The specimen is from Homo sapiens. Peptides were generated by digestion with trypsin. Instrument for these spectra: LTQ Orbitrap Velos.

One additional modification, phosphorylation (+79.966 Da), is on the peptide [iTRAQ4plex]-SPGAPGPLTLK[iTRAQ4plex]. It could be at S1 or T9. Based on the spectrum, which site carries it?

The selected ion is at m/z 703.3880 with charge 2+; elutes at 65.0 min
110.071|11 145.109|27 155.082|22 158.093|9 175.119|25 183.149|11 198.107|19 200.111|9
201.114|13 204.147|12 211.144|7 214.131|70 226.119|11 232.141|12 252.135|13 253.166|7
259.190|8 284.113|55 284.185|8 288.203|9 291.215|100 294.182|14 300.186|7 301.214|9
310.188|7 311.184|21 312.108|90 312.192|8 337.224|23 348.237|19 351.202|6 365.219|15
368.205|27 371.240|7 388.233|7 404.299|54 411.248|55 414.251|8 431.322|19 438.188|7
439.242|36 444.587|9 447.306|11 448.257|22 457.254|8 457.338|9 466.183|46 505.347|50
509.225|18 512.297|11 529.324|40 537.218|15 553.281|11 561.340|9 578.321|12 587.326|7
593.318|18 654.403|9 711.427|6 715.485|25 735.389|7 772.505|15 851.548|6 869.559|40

The modification is located at S1, i.e. [iTRAQ4plex]-S[Phospho]PGAPGPLTLK[iTRAQ4plex]. The ion evidence from b1 at 312.108, b3 at 466.183 and y3 at 505.347 matches a modified S1 and not a modification on T9.

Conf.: 99%
Ions assigned:
| m/z | ion |
|---|---|
| 291.215 | y1 |
| 312.108 | b1 |
| 284.113 | a1 |
| 404.299 | y2 |
| 505.347 | y3 |
| 466.183 | b3 |
| 869.559 | y7 |
| 439.242 | b4-H3PO4 |
| 368.205 | b3-H3PO4 |
| 145.109 | whole tag |
| 715.485 | y5 |
| 155.082 | int. PG |
| 311.184 | b2-H3PO4 |
| 509.225 | a4 |
| 593.318 | b6-H3PO4 |
| 772.505 | y6 |
| 365.219 | int. PGPL |
| 537.218 | b4 |
| 294.182 | int. PLT-H2O |
| 252.135 | int. PGP |
| 183.149 | int. PL-CO |
| 226.119 | int. PGA |
| 654.403 | prec-H3PO4(2+) |
| 312.192 | int. PLT |
| 211.144 | int. PL |
| 438.188 | a3 |
| 851.548 | y7-H2O |